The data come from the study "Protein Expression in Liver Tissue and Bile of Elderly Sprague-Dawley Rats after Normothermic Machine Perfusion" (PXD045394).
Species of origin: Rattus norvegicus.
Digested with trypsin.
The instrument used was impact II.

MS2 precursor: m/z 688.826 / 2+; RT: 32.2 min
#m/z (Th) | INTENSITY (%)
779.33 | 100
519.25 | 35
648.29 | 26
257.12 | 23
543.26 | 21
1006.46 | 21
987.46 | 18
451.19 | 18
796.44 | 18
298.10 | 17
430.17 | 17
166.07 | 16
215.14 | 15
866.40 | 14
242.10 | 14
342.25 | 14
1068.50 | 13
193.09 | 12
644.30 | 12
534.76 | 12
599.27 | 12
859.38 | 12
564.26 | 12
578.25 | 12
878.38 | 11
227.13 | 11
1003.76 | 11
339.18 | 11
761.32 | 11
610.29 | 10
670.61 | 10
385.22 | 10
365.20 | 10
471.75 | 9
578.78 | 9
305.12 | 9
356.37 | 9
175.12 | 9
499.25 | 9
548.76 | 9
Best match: ELQQVMESQER
Conf.: 0.99
Monoisotopic mass: 1375.6402 Da | Matched intensity: 34% | Protein: RCG28487 (Gbp7, A6HW64) | Location: 511-521 | Protein's organism: Rattus norvegicus
Fragment ions: 215.14 [a2] | 499.25 [b4] | 519.25 [y4] | 648.29 [y5] | 761.32 [y6-H2O] | 779.33 [y6] | 1006.46 [y8]